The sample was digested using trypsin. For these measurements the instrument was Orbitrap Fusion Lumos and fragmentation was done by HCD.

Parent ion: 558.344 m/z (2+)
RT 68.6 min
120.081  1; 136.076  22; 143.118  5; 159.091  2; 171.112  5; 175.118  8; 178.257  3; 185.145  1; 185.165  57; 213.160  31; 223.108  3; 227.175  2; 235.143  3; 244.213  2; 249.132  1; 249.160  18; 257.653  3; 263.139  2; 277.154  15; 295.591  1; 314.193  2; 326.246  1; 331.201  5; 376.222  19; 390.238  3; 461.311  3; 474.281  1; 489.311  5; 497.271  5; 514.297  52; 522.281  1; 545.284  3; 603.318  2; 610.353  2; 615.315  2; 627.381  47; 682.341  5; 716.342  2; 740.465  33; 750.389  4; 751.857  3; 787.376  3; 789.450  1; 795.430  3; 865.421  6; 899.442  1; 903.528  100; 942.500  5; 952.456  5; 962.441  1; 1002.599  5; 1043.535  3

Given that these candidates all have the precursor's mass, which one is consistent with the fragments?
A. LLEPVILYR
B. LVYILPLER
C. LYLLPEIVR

LVYILPLER, choice B.

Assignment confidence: secure
Peak annotations:
mz,ion
175.12,y1
514.30,y4
257.65,y4^2+
627.38,y5
314.19,y5^2+
740.47,y6
903.53,y7
1002.60,y8
213.16,b2
376.22,b3
489.31,b4
497.27,y4-NH3
610.35,y5-NH3
185.17,a2
461.31,a4
227.18,int(IL)
235.14,int(VY-CO)
249.16,int(YI-CO)
263.14,int(VY)
277.15,int(YI)
390.24,int(YIL)
136.08,immonium Y
Probably mixed in: VAASDWTFLHC[+57.0215]LPR [z=3] - b2 171.11, y4 545.28, y5 682.34, y6 795.43, y7 942.50